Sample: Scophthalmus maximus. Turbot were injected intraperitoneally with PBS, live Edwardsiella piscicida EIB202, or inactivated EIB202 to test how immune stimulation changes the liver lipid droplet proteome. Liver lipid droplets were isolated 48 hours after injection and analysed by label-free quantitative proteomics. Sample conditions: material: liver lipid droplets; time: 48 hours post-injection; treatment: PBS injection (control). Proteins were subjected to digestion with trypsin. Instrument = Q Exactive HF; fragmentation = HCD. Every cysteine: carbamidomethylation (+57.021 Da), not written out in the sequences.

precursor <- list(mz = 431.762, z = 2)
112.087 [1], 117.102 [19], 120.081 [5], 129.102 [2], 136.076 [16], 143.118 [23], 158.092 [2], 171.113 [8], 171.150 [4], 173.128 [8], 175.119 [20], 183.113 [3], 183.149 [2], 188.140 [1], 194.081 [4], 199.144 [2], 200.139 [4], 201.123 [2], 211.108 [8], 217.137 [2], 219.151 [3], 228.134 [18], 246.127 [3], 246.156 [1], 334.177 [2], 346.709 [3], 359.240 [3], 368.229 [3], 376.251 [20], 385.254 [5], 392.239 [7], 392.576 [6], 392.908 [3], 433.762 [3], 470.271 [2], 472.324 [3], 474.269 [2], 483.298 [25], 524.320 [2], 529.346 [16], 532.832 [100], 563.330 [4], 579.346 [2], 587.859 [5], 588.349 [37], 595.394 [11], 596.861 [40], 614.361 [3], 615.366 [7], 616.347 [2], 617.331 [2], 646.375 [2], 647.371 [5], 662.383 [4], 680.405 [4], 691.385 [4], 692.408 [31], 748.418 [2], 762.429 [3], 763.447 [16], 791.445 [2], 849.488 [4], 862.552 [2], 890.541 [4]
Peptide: VAYGLIAR
Assignment confidence: very strong, 99%
Also possible: n/a
Intensity explained: 26%; Bonds covered: 7 of 7; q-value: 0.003; Specificity: one end was not made by the enzyme; Order taken from the database: none
Explained peaks: {"R-NH3 immonium": 112.087, "Y immonium": 136.076, "a2": 143.118, "y1-NH3": 158.092, "b2": 171.113, "y1": 175.119, "y2": 246.156, "b3": 334.177, "y6²⁺": 346.709, "y3": 359.240, "y4": 472.324, "y5": 529.346, "y6": 692.408, "y7": 763.447}